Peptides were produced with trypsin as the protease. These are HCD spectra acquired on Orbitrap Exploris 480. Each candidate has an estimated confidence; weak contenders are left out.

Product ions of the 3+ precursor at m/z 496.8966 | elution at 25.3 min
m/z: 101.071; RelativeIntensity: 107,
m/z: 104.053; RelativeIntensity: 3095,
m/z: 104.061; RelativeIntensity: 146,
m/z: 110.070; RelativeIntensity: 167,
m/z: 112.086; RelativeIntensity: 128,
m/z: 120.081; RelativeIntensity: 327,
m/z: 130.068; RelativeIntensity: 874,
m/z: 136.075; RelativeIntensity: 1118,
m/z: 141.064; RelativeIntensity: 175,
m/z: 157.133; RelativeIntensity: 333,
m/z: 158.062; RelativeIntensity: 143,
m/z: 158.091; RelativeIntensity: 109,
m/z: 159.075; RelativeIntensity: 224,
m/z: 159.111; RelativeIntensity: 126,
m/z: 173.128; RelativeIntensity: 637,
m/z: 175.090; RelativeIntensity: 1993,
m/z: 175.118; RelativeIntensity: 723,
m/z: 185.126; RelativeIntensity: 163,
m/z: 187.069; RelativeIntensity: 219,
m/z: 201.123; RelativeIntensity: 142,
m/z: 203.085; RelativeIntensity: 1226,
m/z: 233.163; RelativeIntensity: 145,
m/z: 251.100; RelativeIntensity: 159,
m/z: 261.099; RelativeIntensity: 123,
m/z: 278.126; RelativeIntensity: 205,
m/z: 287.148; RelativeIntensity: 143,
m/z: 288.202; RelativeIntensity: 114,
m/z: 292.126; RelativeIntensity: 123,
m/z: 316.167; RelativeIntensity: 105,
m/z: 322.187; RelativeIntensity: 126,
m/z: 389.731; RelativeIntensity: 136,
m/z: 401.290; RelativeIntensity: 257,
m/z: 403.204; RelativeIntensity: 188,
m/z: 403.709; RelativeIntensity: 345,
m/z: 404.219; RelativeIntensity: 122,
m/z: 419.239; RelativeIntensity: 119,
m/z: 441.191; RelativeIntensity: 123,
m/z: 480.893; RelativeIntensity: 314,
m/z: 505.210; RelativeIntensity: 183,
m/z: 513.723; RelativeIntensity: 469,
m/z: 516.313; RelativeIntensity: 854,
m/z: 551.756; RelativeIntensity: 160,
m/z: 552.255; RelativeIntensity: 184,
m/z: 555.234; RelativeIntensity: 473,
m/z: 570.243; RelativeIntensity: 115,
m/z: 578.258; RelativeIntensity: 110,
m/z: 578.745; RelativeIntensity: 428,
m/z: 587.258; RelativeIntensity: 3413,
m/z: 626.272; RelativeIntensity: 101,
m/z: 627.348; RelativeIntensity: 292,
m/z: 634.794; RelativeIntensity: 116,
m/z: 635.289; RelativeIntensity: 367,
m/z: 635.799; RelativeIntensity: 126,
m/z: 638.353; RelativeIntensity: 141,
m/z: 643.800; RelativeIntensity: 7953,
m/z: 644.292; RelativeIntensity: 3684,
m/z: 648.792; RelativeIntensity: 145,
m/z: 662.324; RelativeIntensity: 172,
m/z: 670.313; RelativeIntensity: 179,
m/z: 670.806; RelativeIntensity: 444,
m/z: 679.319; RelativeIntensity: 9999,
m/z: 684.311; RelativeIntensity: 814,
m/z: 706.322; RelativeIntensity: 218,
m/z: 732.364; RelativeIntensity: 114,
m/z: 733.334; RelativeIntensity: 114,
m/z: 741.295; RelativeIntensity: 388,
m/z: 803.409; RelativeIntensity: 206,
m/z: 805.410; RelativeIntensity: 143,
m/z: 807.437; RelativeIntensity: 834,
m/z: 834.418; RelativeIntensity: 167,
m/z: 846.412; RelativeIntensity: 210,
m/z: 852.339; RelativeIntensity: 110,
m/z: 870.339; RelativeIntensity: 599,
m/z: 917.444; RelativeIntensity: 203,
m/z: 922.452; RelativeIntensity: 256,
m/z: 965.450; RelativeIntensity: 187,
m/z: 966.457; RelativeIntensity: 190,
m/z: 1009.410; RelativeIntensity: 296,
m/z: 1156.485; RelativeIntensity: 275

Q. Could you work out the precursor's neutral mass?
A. That works out to 1487.668 Da: (m/z − 1.00728) × 3.

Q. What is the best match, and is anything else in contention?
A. {"MALFREGENYCR": 0.99}

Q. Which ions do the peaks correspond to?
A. 175.12 -> y(1)+ | 278.13 -> y(2)+ | 441.19 -> y(3)+ | 555.23 -> y(4)+ | 741.30 -> y(6)+ | 870.34 -> y(7)+ | 513.72 -> y(8)++ | 587.26 -> y(9)++ | 643.80 -> y(10)++ | 679.32 -> y(11)++ | 203.09 -> b(2)+ | 316.17 -> b(3)+ | 403.20 -> b(7)++ | 158.09 -> y(1)-NH3+ | 261.10 -> y(2)-NH3+ | 1009.41 -> y(8)-NH3+ | 505.21 -> y(8)-NH3++ | 1156.49 -> y(9)-NH3+ | 578.26 -> y(9)-H2O++ | 578.75 -> y(9)-NH3++ | 634.79 -> y(10)-H2O++ | 635.29 -> y(10)-NH3++ | 670.31 -> y(11)-H2O++ | 670.81 -> y(11)-NH3++ | 175.09 -> a(2)+ | 159.08 -> int EG-CO | 187.07 -> int EG | 104.05 -> immonium M | 112.09 -> immonium R-NH3 | 120.08 -> immonium F | 136.08 -> immonium Y

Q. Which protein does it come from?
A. Tetratricopeptide TPR_2 repeat protein (Amuc_0544, B2UP12), residues 116 to 127.

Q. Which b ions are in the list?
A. b2, b3 and b7.

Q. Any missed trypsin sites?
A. 1 missed: after R5.

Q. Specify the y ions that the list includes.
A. y1, y2, y3, y4, y6, y7, y8, y9, y10 and y11.